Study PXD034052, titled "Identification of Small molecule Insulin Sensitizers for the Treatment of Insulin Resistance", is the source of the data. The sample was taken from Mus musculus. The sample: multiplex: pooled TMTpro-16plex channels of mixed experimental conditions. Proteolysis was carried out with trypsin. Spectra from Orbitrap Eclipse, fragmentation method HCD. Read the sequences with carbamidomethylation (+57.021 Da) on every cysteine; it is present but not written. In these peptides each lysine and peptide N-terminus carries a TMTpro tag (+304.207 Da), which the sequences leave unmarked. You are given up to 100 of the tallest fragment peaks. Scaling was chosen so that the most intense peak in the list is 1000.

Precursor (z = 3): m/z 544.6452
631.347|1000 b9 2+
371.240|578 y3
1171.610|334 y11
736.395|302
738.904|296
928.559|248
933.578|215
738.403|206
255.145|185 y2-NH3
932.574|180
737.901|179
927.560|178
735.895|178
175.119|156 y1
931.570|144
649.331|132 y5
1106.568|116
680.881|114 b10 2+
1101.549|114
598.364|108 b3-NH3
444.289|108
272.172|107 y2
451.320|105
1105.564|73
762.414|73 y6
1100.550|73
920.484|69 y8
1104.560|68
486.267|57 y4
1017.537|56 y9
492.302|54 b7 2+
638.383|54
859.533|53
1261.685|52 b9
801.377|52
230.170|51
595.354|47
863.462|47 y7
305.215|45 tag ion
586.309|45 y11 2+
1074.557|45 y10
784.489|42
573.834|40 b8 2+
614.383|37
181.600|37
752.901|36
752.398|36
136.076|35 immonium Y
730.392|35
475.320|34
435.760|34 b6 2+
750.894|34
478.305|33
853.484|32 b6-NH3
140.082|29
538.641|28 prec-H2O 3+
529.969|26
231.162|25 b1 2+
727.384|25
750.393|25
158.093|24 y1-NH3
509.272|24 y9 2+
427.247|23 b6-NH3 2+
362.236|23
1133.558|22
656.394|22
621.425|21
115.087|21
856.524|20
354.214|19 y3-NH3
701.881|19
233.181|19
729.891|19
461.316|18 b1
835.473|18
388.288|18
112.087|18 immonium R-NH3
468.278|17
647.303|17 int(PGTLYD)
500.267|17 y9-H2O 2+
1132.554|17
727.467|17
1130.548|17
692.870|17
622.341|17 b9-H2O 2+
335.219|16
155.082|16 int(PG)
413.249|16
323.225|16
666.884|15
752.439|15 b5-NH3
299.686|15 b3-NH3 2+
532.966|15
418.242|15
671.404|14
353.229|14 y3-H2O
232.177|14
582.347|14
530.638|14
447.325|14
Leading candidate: RPGPGTLYDVPR
P(correct): 99%
PTMs: only the fixed ones | Molecular formula: C67[13C]7H119N19[15N]2O20 | Calculated mass: 1630.9116 Da | Precursor mass error: +1.3 ppm | Matched intensity: 48% | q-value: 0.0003 | Observed mass: 1630.914 Da